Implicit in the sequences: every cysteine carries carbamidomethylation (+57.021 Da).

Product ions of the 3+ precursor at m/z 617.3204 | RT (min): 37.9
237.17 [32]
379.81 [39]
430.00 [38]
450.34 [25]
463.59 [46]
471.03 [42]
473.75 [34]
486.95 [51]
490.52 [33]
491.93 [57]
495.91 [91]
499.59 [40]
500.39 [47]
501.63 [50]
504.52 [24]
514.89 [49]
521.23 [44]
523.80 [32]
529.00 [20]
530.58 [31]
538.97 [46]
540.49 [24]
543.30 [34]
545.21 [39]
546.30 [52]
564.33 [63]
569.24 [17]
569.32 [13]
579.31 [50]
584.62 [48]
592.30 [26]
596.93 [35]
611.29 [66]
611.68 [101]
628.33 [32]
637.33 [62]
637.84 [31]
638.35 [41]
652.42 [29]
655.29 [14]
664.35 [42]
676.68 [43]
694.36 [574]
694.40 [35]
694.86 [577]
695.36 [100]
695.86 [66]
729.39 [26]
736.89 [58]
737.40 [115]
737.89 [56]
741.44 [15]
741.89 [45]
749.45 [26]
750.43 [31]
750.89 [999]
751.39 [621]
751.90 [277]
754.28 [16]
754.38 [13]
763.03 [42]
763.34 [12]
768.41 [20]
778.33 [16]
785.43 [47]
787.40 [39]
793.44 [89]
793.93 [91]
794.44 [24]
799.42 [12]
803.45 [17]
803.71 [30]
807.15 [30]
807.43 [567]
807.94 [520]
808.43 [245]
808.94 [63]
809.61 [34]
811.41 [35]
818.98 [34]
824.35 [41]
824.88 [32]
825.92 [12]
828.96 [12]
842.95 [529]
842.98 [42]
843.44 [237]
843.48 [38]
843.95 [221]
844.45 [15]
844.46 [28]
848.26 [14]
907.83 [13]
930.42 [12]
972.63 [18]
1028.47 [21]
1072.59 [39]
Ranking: {"TGGVGKNGSTIAGTSVLSPF": "very likely, 90%"}
Calculated mass: 1848.9581 Da
Precursor mass error: -10.1 ppm
Share of listed intensity explained: 33%
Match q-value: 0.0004
Organism: Homo sapiens
Observed mass: 1848.939 Da
Order not shown by the fragments: T1-K6, N7-A12, T14-V16, S18-P19
Annotated peaks:
* 500.39 = b6
* 611.68 = precursor-18(3+)
* 694.86 = b16(2+)
* 750.43 = y7
* 750.89 = b17(2+)
* 807.43 = y8
* 842.95 = b19(2+)

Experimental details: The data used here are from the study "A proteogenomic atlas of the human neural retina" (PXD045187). The material is from Homo sapiens. The sample: material: neural retina; clinical group: healthy (no visual impairment). Proteolysis was carried out with chymotrypsin. Instrument | timsTOF Pro 2. The fragment scans are low resolution (about ±0.5 m/z).